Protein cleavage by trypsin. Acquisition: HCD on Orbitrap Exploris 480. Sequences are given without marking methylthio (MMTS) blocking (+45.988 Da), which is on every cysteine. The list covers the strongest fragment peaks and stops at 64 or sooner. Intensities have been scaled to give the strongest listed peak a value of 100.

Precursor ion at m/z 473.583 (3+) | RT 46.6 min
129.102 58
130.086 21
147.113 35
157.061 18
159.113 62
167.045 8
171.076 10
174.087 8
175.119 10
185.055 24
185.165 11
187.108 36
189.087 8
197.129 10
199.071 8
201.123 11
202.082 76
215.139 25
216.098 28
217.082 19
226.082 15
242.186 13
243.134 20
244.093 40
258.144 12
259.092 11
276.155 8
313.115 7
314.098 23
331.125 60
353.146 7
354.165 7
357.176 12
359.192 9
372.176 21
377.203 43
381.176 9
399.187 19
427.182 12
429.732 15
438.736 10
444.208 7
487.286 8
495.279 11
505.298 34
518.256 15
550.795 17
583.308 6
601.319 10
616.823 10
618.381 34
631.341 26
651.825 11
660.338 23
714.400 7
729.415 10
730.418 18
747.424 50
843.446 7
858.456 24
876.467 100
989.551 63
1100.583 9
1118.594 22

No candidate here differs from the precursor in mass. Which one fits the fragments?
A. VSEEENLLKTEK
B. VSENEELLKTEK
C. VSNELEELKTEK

VSNELEELKTEK, labeled C.

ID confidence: 0.99
Ion assignments: 147.11 is y1; 276.16 is y2; 377.20 is y3; 505.30 is y4; 618.38 is y5; 747.42 is y6; 876.47 is y7; 438.74 is y7^2; 989.55 is y8; 495.28 is y8^2; 1118.59 is y9; 616.82 is y10^2; 660.34 is y11^2; 187.11 is b2; 129.10 is y1-H2O; 130.09 is y1-NH3; 258.14 is y2-H2O; 359.19 is y3-H2O; 487.29 is y4-H2O; 729.42 is y6-H2O; 858.46 is y7-H2O; 429.73 is y7-H2O^2; 1100.58 is y9-H2O; 550.80 is y9-H2O^2; 651.83 is y11-NH3^2; 159.11 is a2; 174.09 is int. SN-CO; 202.08 is int. SN; 215.14 is int. EL-CO; 216.10 is int. NE-CO; 226.08 is int. NE-H2O; 242.19 is int. LK; 243.13 is int. EL; 244.09 is int. NE; 259.09 is int. EE; 313.12 is int. SNE-H2O; 331.13 is int. SNE; 354.17 is int. ELE-H2O; 357.18 is int. NEL; 372.18 is int. ELE; 444.21 is int. SNEL